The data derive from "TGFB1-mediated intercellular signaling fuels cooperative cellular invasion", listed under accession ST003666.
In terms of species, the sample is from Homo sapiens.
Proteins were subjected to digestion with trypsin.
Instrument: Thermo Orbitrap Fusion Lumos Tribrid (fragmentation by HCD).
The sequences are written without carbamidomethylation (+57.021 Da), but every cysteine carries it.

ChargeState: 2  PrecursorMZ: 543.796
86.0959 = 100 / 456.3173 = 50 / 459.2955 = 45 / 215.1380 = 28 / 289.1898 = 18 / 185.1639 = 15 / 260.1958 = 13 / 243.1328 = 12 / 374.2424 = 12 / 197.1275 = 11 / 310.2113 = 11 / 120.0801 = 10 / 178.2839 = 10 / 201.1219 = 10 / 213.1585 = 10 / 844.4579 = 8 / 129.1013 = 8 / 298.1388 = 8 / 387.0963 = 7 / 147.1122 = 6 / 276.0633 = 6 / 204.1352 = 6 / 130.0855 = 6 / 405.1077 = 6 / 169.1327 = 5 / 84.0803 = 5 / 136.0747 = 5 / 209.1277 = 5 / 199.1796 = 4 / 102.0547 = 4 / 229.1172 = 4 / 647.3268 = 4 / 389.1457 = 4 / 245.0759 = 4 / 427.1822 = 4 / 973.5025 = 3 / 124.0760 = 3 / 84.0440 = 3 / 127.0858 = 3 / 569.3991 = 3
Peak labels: 147.1122 -> y1; 260.1958 -> y2; 456.3173 -> y4; 569.3991 -> y5; 844.4579 -> y7; 973.5025 -> y8; 243.1328 -> b2; 129.1013 -> y1-H2O; 130.0855 -> y1-NH3; 215.1380 -> a2; 169.1327 -> PV-CO internal; 185.1639 -> VL-CO internal; 197.1275 -> PV internal; 213.1585 -> VL internal; 245.0759 -> ED internal; 276.0633 -> DC internal; 310.2113 -> IPV internal; 387.0963 -> EDC-H2O internal; 389.1457 -> DCI internal; 405.1077 -> EDC internal; 84.0440 -> E-H2O immonium; 84.0803 -> K-NH3 immonium; 86.0959 -> L/I immonium; 102.0547 -> E immonium
Best match: IEDCIPVLK (0.99)
Modifications: only the fixed ones
Monoisotopic mass: 1085.5791 Da
Bond coverage: 6 of 8
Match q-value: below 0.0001
Protein match: Spermine synthase (SMS, P52788)
Position in protein: 253-261
Peptide ends: one end was not made by the enzyme
Residues whose order the peaks leave open: D3-C4, P6-V7